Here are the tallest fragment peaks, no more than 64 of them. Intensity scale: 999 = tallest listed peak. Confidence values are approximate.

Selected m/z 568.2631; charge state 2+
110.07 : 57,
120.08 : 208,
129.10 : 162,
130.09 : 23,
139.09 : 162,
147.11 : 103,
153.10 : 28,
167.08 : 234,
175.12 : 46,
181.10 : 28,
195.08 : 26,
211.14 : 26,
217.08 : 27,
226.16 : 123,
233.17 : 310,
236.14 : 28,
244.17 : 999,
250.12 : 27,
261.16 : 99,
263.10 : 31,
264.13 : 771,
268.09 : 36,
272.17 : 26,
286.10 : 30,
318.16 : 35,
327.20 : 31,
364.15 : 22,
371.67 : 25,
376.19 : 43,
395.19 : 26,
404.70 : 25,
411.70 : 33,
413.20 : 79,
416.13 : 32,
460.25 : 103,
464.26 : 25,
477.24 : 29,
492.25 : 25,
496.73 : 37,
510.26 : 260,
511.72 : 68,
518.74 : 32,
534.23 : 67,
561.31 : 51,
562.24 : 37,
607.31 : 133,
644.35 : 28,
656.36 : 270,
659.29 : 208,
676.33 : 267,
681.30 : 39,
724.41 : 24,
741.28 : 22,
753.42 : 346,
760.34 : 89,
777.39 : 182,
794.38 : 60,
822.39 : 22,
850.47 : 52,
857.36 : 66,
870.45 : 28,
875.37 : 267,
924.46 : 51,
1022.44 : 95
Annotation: y1 +K 147.11 | y2 +P 244.17 | y4 +HT[Phospho] 562.24 | y5 +P 659.29 | y6 +T 760.34 | y7 +D 875.37 | y8 +F 1022.44 | y8++ 511.72 | b2 +LF 261.16 | b3 +D 376.19 | b4 +T 477.24 | y1-H2O 129.10 | y1-NH3 130.09 | y2-H2O 226.16 | y3-H3PO4 327.20 | y4-H3PO4 464.26 | y5-H3PO4 561.31 | y6-H2O++ 371.67 | y7-H3PO4 777.39 | y7-H2O 857.36 | y8-H3PO4 924.46 | b7-H3PO4 794.38 | a2 233.17 | internal DT 217.08 | internal FD 263.10 | internal FDT 364.15 | internal PHT[Phospho] 416.13 | Imm-H 110.07 | Imm-F 120.08
Peptide candidates:
1) LFDTPHT[Phospho]PK (confidence 99%)
Calculated mass: 1134.5111 Da
Explained intensity: 51%

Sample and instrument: Organisms in this study: Saccharomyces cerevisiae and Homo sapiens. Sample details: extract: phosphopeptides (Fe(III)-IMAC enrichment). The instrument used was Orbitrap Fusion Lumos.